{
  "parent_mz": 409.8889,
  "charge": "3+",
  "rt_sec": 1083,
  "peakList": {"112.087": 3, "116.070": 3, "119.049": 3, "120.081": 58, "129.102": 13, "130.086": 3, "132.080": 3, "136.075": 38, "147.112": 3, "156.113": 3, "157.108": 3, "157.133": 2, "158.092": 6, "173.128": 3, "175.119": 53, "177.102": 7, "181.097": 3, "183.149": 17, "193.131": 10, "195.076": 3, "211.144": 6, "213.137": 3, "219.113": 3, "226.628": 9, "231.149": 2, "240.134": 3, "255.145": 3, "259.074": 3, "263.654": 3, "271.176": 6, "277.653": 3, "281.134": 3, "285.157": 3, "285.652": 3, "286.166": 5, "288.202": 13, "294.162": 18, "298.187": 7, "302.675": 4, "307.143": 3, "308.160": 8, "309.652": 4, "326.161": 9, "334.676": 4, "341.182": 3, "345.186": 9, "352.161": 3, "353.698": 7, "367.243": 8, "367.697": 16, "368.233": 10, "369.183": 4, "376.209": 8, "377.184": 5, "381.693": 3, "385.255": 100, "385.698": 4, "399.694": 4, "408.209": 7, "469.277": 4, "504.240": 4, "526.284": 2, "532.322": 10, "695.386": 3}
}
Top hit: KKEM[Oxidation]YFPIR
Confidence: 99%
Modifications: oxidation on M4 | Share of listed intensity explained: 61% | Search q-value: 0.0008 | Order taken from the database: E3-M4
Peak labels:
112.087,imm. R-NH3
120.081,imm. F
129.102,b2²⁺
136.075,imm. Y
157.108,y1-H2O
158.092,y1-NH3
175.119,y1
183.149,int PI-CO
193.131,y3²⁺
211.144,int PI
271.176,y2-NH3
288.202,y2
367.243,y3-H2O
385.255,y3
469.277,b4-CH4SO
532.322,y4
695.386,y5

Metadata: Species sampled: Arabidopsis thaliana. Conditions of this sample: material: seedlings, 3 days old; strain: Col-0; genotype: pACTIN2::FLAG-eL18y transgenic; extract: anti-FLAG immunoprecipitate; method: in-gel digest, nanoLC-MS/MS Q Exactive. The protein sample was treated with trypsin for digestion. Peptides were fragmented with HCD.